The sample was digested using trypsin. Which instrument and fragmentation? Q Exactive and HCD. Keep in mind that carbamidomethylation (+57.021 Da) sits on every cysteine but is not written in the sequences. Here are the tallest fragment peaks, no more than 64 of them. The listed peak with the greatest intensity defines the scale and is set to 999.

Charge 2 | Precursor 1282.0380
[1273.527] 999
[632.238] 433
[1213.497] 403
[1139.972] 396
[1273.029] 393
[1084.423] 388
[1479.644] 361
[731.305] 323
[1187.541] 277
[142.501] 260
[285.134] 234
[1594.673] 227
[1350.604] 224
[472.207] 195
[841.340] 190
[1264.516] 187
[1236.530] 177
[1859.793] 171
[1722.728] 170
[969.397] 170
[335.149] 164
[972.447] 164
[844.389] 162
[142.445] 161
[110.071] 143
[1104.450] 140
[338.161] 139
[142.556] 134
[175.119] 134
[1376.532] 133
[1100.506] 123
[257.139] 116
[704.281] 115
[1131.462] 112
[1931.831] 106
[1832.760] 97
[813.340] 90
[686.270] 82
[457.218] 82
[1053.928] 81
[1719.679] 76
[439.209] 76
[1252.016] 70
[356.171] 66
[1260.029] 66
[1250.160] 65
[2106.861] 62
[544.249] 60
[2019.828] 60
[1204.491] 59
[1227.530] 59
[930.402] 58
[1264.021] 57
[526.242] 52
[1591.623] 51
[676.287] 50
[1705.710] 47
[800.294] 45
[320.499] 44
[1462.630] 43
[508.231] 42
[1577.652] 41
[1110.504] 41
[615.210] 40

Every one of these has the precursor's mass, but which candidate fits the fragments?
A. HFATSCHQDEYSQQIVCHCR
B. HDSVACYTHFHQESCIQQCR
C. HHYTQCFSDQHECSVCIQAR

Answer: A

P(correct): 99%
Fragment assignments: {"immonium H": 110.071, "y1": 175.119, "a2": 257.139, "b2": 285.134, "y2": 335.149, "b3-18": 338.161, "b3": 356.171, "b4-18": 439.209, "b4": 457.218, "y3": 472.207, "b5-18": 526.242, "b5": 544.249, "y4-17": 615.210, "y4": 632.238, "a6": 676.287, "b6-18": 686.270, "b6": 704.281, "y5": 731.305, "a7": 813.340, "b7": 841.340, "y6": 844.389, "y14^2+": 930.402, "b8": 969.397, "y7": 972.447, "y16^2+": 1053.928, "b9": 1084.423, "y8": 1100.506, "y17^2+": 1104.450, "y18-17^2+": 1131.462, "y18^2+": 1139.972, "y9": 1187.541, "y19-18^2+": 1204.491, "y19^2+": 1213.497, "p-18^2+": 1273.029, "p-17^2+": 1273.527, "y10": 1350.604, "b11": 1376.532, "y11-17": 1462.630, "y11": 1479.644, "y12-17": 1577.652, "b13": 1591.623, "y12": 1594.673, "y13-17": 1705.710, "b14": 1719.679, "y13": 1722.728, "b15": 1832.760, "y14": 1859.793, "b16": 1931.831, "y15": 2019.828, "y16": 2106.861}